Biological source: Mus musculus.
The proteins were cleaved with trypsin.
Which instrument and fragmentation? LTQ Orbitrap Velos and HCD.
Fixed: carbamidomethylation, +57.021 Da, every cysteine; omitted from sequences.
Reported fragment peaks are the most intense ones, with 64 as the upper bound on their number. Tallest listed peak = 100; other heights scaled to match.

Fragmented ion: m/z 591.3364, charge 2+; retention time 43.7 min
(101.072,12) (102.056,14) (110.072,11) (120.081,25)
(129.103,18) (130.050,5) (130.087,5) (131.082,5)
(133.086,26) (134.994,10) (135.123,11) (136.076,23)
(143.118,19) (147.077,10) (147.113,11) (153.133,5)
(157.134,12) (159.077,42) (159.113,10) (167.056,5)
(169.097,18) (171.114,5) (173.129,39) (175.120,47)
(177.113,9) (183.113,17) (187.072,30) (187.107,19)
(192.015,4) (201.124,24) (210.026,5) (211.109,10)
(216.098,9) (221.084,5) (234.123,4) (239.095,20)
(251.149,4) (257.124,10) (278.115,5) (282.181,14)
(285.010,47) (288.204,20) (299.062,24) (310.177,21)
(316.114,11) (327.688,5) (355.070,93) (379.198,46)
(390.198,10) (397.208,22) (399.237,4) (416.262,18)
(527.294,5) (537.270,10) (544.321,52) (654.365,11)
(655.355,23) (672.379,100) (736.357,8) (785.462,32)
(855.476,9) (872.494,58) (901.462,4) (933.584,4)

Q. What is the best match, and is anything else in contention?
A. (-17.03)-QVVSLQQQLR (0.99)

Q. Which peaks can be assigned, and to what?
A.
175.120 y1
288.204 y2
416.262 y3
544.321 y4
672.379 y5
785.462 y6
872.494 y7
211.109 b2
310.177 b3
397.208 b4
399.237 y3-17
527.294 y4-17
655.355 y5-17
855.476 y7-17
379.198 b4-18
183.113 a2
282.181 a3
159.113 int(VS-28)
169.097 int(VS-18)
173.129 int(SL-28)
187.107 int(VS)
201.124 int(SL)
257.124 int(QQ)
101.072 imm Q

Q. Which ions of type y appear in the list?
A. y1, y2, y3, y4, y5, y6 and y7.